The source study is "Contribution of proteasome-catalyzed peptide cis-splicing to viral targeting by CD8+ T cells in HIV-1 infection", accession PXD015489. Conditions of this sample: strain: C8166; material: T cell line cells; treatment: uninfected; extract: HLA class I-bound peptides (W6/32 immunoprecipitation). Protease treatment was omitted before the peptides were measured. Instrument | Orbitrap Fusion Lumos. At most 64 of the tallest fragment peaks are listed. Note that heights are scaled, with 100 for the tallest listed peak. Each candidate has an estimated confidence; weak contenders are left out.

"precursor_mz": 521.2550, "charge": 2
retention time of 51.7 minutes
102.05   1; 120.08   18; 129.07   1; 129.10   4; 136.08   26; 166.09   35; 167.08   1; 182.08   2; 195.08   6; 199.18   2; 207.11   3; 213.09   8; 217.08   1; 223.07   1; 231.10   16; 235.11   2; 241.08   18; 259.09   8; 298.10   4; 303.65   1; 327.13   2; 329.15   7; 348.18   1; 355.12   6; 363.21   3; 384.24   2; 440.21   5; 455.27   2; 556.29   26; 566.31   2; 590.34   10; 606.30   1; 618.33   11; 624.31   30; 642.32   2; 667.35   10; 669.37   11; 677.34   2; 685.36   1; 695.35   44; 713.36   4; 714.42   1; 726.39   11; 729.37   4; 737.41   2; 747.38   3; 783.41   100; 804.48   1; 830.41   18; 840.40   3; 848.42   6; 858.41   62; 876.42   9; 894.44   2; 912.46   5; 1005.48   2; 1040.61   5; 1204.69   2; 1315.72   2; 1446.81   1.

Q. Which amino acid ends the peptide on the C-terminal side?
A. It is phenylalanine (F).

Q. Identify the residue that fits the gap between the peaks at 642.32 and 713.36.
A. They sit 71.04 apart, and that matches alanine (A) (residue mass 71.04).

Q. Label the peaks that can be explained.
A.
y_1	166.09
y_2	329.15
y_4	556.29
y_5	669.37
y_6	726.39
y_7	783.41
y_8	912.46
b_2	259.09
b_6	642.32
b_7	713.36
b_8	876.42
y_8-H2O	894.44
b_2-H2O	241.08
b_3-H2O	298.10
b_4-H2O	355.12
b_6-H2O	624.31
b_7-H2O	695.35
b_7-H2O²⁺	348.18
b_8-H2O	858.41
a_1	102.05
a_2	231.10
a_7	685.36
a_8	848.42
internal AY-CO	207.11
internal AY	235.11
internal GGIR	384.24
immonium F	120.08
immonium Y	136.08

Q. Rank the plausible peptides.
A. EEGGIRAYF
Posterior probability: 99%

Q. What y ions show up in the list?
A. y1, y2, y4, y5, y6, y7 and y8.